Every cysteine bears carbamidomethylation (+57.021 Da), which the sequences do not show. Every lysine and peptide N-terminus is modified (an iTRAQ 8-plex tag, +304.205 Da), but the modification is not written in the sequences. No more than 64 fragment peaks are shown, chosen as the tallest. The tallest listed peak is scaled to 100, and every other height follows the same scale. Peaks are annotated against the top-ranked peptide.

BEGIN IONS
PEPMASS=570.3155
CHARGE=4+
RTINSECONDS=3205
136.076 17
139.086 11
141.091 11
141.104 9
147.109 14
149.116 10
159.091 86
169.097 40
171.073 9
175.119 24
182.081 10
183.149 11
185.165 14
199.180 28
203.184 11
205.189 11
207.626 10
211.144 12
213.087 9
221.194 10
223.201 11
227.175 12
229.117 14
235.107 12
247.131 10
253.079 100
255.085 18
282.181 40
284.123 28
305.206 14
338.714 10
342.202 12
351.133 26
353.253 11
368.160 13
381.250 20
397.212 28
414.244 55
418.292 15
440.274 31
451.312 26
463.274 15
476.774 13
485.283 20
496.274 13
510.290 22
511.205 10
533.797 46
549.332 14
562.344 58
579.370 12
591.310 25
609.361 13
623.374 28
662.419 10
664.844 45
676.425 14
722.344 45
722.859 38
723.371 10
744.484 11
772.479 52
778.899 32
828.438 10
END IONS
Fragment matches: no ion series assigned
Plausible peptides: none found
Neutral mass: 2277.233 Da

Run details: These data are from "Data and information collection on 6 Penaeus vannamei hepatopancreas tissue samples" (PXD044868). organism=Penaeus vannamei. Sample conditions: material: hepatopancreas; treatment: white spot syndrome virus infection; time: 12 h post infection. Digestion protease: trypsin. The instrument used was Q Exactive HF.